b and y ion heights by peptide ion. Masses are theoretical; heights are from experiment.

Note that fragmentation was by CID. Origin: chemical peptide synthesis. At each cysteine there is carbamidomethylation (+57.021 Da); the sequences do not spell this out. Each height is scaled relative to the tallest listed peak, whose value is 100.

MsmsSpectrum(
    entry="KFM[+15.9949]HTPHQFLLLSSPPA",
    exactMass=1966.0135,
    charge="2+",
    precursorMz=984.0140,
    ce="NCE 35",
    mz=np.array([284.160, 371.193, 423.206, 458.225, 512.245, 560.265, 571.309, 585.779, 605.335, 642.321, 653.861, 661.313, 684.393, 698.863, 704.385, 755.405, 758.365, 772.915, 797.477, 798.921, 842.437, 846.432, 890.964, 895.424, 919.967, 939.490, 944.545, 1023.483, 1072.604, 1170.551, 1209.663, 1283.635, 1306.715, 1396.719, 1407.763, 1509.803, 1544.822, 1596.836, 1683.868, 1691.857]),
    abundance=np.array([37, 12, 3, 5, 4, 8, 11, 9, 3, 14, 9, 17, 13, 16, 3, 62, 9, 8, 18, 39, 61, 10, 43, 94, 41, 100, 19, 22, 8, 8, 4, 14, 17, 23, 11, 22, 2, 12, 89, 3]),
    assignment=["y3", "y4", "b3", "y5", "b8++", "b4", "y6", "b9++", "y11++", "b10++", "y12++", "b5", "y7", "b11++", "y13++", "b12++", "b6", "y14++", "y8", "b13++", "b14++", "y15++", "b15++", "b7", "y16++", "b16++", "y9", "b8", "y10", "b9", "y11", "b10", "y12", "b11", "y13", "b12", "y14", "b13", "b14", "y15"]
)

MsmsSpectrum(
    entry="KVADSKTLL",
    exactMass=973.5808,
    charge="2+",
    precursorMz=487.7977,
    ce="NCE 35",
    mz=np.array([228.171, 237.668, 245.186, 251.137, 281.184, 299.208, 315.184, 346.234, 374.216, 414.235, 422.250, 423.750, 474.329, 501.267, 561.361, 629.362, 676.388, 730.409, 747.425, 843.493, 846.493]),
    abundance=np.array([13, 1, 15, 1, 2, 8, 2, 4, 10, 38, 60, 3, 5, 9, 42, 31, 15, 17, 100, 8, 58]),
    assignment=["b2", "y4++", "y2", "b5++", "y5++", "b3", "b6++", "y3", "y7++", "b4", "b8++", "y8++", "y4", "b5", "y5", "b6", "y6", "b7", "y7", "b8", "y8"]
)

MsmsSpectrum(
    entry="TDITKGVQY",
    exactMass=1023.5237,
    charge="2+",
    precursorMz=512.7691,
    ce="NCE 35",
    mz=np.array([182.081, 217.082, 280.158, 297.666, 310.140, 330.166, 348.190, 358.203, 404.732, 409.208, 422.232, 431.214, 462.245, 466.230, 559.309, 594.325, 616.330, 695.372, 715.398, 808.456, 843.457, 923.483]),
    abundance=np.array([40, 43, 1, 1, 26, 24, 1, 1, 23, 1, 46, 17, 1, 10, 12, 21, 1, 82, 55, 88, 100, 4]),
    assignment=["y1", "b2", "b5++", "y5++", "y2", "b3", "y6++", "b7++", "y7++", "y3", "b8++", "b4", "y8++", "y4", "b5", "y5", "b6", "y6", "b7", "y7", "b8", "y8"]
)

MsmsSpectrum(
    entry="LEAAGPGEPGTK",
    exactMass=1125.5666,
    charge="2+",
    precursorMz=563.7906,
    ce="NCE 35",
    mz=np.array([243.134, 248.160, 305.182, 314.171, 343.179, 371.690, 385.208, 402.235, 407.209, 442.230, 442.727, 507.249, 531.277, 539.282, 588.299, 596.304, 685.352, 725.346, 742.373, 813.410, 822.399, 879.421, 884.447, 980.468, 1013.490]),
    abundance=np.array([40, 1, 1, 31, 3, 9, 28, 81, 1, 54, 54, 4, 4, 1, 4, 4, 81, 59, 100, 37, 1, 1, 89, 3, 1]),
    assignment=["b2", "y2", "y3", "b3", "y7++", "y8++", "b4", "y4", "y9++", "b5", "y10++", "y11++", "y5", "b6", "y6", "b7", "y7", "b8", "y8", "y9", "b9", "b10", "y10", "b11", "y11"]
)

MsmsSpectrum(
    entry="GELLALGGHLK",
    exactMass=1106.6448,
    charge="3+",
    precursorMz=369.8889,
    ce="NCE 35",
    mz=np.array([147.113, 187.071, 199.132, 256.153, 260.197, 300.155, 312.695, 348.214, 397.256, 404.756, 413.239, 424.735, 454.277, 461.298, 481.277, 484.277, 511.299, 525.819, 597.361, 624.383, 654.382, 695.420, 711.404, 808.504]),
    abundance=np.array([1, 13, 1, 2, 1, 3, 2, 6, 1, 21, 1, 1, 1, 100, 1, 1, 3, 1, 1, 1, 1, 2, 1, 1]),
    assignment=["y1", "b2", "y3++", "y5++", "y2", "b3", "y6++", "y7++", "y3", "y8++", "b4", "b9++", "y4", "y9++", "b10++", "b5", "y5", "y10++", "b6", "y6", "b7", "y7", "b8", "y8"]
)

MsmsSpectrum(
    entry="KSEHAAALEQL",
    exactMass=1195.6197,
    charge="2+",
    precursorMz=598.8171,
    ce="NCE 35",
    mz=np.array([216.134, 260.160, 277.140, 345.177, 348.177, 389.203, 404.719, 469.241, 482.236, 491.254, 502.287, 533.270, 534.770, 553.273, 573.324, 624.310, 644.361, 695.347, 715.398, 808.431, 852.457, 937.474, 981.500, 1065.532, 1068.532]),
    abundance=np.array([1, 7, 1, 1, 1, 4, 4, 10, 8, 1, 6, 100, 4, 9, 7, 12, 4, 17, 4, 28, 3, 29, 1, 1, 3]),
    assignment=["b2", "y2", "b5++", "b3", "b7++", "y3", "b8++", "b9++", "b4", "y9++", "y4", "b10++", "y10++", "b5", "y5", "b6", "y6", "b7", "y7", "b8", "y8", "b9", "y9", "b10", "y10"]
)

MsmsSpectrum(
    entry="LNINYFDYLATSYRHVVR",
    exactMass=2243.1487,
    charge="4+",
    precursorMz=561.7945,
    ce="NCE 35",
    mz=np.array([175.119, 187.132, 228.134, 274.187, 277.165, 333.712, 341.218, 363.537, 373.256, 401.232, 415.243, 455.261, 455.586, 458.759, 493.928, 509.283, 510.315, 542.951, 544.802, 597.306, 601.344, 618.325, 624.641, 635.320, 682.875, 711.029, 740.389, 765.393, 813.923, 829.479, 880.420, 895.455, 916.511, 936.457, 952.476, 1009.018, 1017.559, 1035.526, 1043.483, 1156.567, 1227.604]),
    abundance=np.array([1, 1, 21, 1, 1, 1, 6, 3, 2, 5, 3, 7, 7, 7, 6, 32, 8, 100, 93, 44, 36, 9, 2, 47, 25, 15, 30, 2, 32, 1, 11, 29, 1, 1, 17, 2, 1, 1, 11, 1, 1]),
    assignment=["y1", "y3++", "b2", "y2", "y6+++", "y5++", "b3", "y9+++", "y3", "y10+++", "y6++", "b4", "y11+++", "y7++", "y12+++", "y8++", "y4", "y13+++", "y9++", "y14+++", "y10++", "b5", "b15+++", "y15+++", "y11++", "y17+++", "y12++", "b6", "y13++", "y6", "b7", "y14++", "y7", "b15++", "y15++", "y16++", "y8", "b17++", "b8", "b9", "b10"]
)

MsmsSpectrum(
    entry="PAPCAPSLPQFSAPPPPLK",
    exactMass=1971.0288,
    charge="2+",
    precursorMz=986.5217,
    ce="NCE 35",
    mz=np.array([357.250, 426.181, 454.302, 477.276, 497.218, 541.306, 551.355, 594.270, 648.408, 681.302, 719.445, 738.417, 773.935, 794.387, 806.477, 891.439, 902.477, 937.995, 953.545, 1019.498, 1081.604, 1166.566, 1178.657, 1253.598, 1291.741, 1324.635, 1378.773, 1421.688, 1475.826, 1518.741, 1546.863, 1706.893, 1803.946, 1825.931]),
    abundance=np.array([1, 2, 2, 1, 9, 1, 2, 1, 15, 1, 2, 3, 2, 10, 2, 1, 100, 4, 4, 1, 1, 1, 42, 1, 2, 9, 2, 1, 36, 1, 5, 1, 1, 1]),
    assignment=["y3", "b4", "y4", "y9++", "b5", "y10++", "y5", "b6", "y6", "b7", "y7", "y14++", "y15++", "b8", "y8", "b9", "y17++", "y18++", "y9", "b10", "y10", "b11", "y11", "b12", "y12", "b13", "y13", "b14", "y14", "b15", "y15", "y16", "y17", "b18"]
)